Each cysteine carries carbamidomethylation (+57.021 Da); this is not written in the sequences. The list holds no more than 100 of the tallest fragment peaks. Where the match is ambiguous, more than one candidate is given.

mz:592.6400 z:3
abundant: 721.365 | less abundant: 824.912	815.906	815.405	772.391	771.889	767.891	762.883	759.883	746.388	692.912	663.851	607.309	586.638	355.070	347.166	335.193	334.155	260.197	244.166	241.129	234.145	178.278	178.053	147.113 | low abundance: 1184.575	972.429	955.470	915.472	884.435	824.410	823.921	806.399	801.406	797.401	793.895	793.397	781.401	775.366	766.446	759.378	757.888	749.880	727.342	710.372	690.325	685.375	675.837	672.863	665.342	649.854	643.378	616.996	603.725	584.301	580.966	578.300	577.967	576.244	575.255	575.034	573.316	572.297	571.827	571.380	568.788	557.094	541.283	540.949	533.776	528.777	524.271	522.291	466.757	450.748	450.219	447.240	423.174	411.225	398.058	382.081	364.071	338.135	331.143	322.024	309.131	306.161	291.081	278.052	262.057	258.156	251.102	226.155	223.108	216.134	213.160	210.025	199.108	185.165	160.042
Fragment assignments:
147.113 → y1
216.134 → y2-H2O
234.145 → y2
241.129 → b2-NH3
258.156 → b2
335.193 → y3
411.225 → b6++
450.219 → y4
533.776 → b9++
586.638 → prec-H2O+++
607.309 → b10++
663.851 → b11++
665.342 → b5
710.372 → y6
721.365 → b12++
759.883 → y13++
762.883 → b13-H2O++
771.889 → b13++
772.391 → b13++ M+1
797.401 → y7
806.399 → b14-H2O++
815.405 → b14++
815.906 → b14++ M+1
884.435 → y8
955.470 → y9
Putative IDs:
* TRPFYRASSFLDTSK (firm)
Monoisotopic mass: 1774.9002 Da; Matched intensity: 46%; Protein's organism: Homo sapiens; Stretches of unproven order: T1-R2, P3-Y5

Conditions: The study's record names Homo sapiens and Mus musculus. Sample details: genotype: JMJD5 wild type. The digestion used trypsin. The measurements used Orbitrap Fusion Lumos as the mass spectrometer and HCD for fragmentation.